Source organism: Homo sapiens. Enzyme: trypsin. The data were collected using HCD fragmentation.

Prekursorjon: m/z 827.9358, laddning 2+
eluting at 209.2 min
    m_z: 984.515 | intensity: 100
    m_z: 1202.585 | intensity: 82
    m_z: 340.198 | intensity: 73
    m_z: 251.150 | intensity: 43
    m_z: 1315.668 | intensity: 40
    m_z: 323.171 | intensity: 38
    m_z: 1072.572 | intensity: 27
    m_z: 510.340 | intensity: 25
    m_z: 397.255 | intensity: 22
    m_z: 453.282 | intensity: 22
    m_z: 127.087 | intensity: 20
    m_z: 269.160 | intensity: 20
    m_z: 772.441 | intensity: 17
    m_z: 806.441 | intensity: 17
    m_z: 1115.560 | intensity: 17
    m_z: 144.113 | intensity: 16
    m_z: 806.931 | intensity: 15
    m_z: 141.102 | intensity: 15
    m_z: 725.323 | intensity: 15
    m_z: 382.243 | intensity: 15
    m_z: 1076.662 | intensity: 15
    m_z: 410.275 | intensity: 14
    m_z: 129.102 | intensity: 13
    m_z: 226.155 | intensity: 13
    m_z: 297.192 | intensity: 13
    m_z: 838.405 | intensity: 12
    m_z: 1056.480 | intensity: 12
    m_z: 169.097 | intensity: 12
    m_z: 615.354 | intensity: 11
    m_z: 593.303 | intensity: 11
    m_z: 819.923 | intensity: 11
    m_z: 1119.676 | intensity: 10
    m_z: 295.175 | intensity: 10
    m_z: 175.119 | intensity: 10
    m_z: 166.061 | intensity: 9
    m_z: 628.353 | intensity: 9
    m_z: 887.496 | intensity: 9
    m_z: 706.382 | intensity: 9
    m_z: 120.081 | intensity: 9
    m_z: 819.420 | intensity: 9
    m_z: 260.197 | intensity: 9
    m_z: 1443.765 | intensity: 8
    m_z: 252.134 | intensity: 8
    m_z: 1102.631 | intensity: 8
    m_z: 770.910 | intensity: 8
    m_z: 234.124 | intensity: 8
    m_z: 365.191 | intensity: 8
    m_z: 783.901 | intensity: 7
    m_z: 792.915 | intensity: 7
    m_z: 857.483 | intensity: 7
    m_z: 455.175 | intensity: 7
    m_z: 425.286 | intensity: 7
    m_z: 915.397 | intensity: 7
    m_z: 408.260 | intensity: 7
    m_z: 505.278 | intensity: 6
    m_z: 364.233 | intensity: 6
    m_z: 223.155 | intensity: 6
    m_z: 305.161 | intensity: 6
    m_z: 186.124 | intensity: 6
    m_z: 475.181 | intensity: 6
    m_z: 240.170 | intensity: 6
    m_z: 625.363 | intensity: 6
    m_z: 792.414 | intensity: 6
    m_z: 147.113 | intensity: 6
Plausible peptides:
* [+43.0058]-APKISMPDFDLHLK	very high, 99%
Modifications: carbamylation on the N-terminus; Theoretical neutral mass: 1653.8549 Da; Precursor error: +1.3 ppm; Source protein: Neuroblast differentiation-associated protein AHNAK (AHNAK, Q09666); Order taken from the database: P7-D8
Annotated peaks: 120.081: imm. F, 129.102: y1-H2O, 147.113: y1, 223.155: internal LH-CO, 226.155: internal PK, 251.150: internal LH, 260.197: y2, 323.171: b3-NH3, 340.198: b3, 364.233: internal LHL, 397.255: y3, 425.286: a4, 453.282: b4, 475.181: internal PDFD, 510.340: y4, 625.363: y5, 725.323: internal PDFDLH, 770.910: y13(2+), 772.441: y6, 819.420: prec-NH3(2+), 819.923: prec-NH3(2+) iso1, 984.515: y8, 1115.560: y9, 1202.585: y10, 1315.668: y11, 1443.765: y12